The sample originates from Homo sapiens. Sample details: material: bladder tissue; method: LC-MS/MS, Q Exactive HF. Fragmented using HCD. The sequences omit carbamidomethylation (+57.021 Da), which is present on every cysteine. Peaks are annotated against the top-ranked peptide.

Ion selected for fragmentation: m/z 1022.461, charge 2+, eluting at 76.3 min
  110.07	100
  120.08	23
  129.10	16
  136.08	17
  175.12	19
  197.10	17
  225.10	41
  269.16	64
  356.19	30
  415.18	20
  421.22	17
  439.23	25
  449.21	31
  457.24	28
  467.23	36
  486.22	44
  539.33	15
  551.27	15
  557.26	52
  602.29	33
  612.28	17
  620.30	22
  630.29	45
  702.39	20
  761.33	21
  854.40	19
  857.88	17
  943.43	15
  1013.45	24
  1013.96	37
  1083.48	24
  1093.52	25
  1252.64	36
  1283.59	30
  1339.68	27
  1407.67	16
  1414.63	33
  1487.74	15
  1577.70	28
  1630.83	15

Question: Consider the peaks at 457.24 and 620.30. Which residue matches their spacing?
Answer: Spacing 163.06 -> tyrosine (Y), residue mass 163.06.

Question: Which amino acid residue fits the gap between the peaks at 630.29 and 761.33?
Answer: The gap is 131.04, which matches methionine (M), residue mass 131.04.

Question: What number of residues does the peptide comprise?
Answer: 17 residues long.

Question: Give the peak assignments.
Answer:
- 269.16: y2 +HL
- 356.19: y3 +S
- 457.24: y4 +T
- 620.30: y5 +Y
- 854.40: y7 +SF
- 1083.48: y9 +ND
- 1283.59: y11 +SI
- 1414.63: y12 +M
- 1577.70: y13 +Y
- 857.88: y14(2+) +H
- 467.23: b4
- 630.29: b5 +Y
- 761.33: b6 +M
- 439.23: y4-18
- 602.29: y5-18
- 449.21: b4-18
- 612.28: b5-18
- 943.43: b8-18
- 1013.45: precursor-18(2+)
- 197.10: SH-28 internal
- 225.10: SH internal
- 110.07: imm(H)
- 120.08: imm(F)
- 136.08: imm(Y)
- 1013.96: precursor-18(2+) isotope

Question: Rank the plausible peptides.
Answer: ELSHYMSINDSFYTSHL
Confidence: 99%

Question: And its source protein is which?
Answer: Protein bicaudal D homolog 2 (BICD2, Q8TD16), residues 260 to 276.

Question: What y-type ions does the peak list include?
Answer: y2, y3, y4, y5, y7, y9, y11, y12, y13 and y14.